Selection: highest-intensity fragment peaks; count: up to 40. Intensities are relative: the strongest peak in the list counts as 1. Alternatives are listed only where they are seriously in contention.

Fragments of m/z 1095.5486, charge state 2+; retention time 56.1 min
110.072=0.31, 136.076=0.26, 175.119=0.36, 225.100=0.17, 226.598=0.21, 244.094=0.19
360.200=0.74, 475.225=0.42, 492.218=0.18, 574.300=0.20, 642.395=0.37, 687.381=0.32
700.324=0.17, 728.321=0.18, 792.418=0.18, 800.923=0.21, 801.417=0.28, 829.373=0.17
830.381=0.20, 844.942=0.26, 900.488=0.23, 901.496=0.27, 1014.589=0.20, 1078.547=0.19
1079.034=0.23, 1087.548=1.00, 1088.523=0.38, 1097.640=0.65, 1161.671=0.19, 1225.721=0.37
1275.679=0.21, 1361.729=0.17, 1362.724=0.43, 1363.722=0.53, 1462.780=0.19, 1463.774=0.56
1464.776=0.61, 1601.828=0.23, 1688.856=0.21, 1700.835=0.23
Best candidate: SSSLQ[+0.9840]SHTSNFLNVLVDANR 75%; else SSSLQSHTSN[+0.9840]FLNVLVDANR 5%
The site of the modification is ambiguous.
Observed mass: 2189.083 Da
Peaks accounted for under the best match:
175.119: y1
360.200: y3
475.225: y4
574.300: y5
687.381: y6
900.488: y8
1361.729: y12
1462.780: y13
728.321: b7
829.373: b8
244.094: b3-H2O
700.324: a7
110.072: Imm-H

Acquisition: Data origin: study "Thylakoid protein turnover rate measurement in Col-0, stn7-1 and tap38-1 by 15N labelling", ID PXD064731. The biological material was derived from Arabidopsis thaliana. Experimental condition: strain: Col-0; genotype: wild type; treatment: 15N metabolic labelling. The sample was digested using trypsin. MS instrument: Orbitrap Exploris 240 | fragmentation: HCD.